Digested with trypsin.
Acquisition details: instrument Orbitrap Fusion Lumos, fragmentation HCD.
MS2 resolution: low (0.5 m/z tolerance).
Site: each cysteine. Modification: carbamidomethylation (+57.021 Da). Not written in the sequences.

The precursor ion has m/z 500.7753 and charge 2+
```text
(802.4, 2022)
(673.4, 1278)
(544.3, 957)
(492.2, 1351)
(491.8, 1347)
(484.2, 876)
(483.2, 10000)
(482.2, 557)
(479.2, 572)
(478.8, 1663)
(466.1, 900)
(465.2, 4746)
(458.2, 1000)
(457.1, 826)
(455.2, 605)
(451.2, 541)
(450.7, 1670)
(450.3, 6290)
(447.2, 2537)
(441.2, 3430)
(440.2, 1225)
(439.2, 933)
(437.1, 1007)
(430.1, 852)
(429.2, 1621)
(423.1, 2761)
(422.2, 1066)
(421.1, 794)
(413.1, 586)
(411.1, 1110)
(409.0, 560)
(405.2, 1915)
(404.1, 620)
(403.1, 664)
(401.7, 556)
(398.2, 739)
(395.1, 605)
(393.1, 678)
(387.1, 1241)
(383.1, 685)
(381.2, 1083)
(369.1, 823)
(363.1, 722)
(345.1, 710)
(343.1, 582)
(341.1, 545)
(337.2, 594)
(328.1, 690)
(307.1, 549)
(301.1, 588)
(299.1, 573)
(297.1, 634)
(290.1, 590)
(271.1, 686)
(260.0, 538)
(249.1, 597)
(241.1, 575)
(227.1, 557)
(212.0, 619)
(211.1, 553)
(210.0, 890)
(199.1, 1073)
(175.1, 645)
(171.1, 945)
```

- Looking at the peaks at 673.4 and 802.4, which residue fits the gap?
  The peaks are 129.0 apart, matching glutamate (E) with residue mass 129.0.

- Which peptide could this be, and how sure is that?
  TPEELQKR (98%)

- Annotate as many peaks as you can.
  171.1 a2+
175.1 y1+
199.1 b2+
328.1 b3+
439.2 b4-H2O+
441.2 y7-H2O++
450.3 y7++
457.1 b4+
491.8 prec-H2O++
544.3 y4+
673.4 y5+
802.4 y6+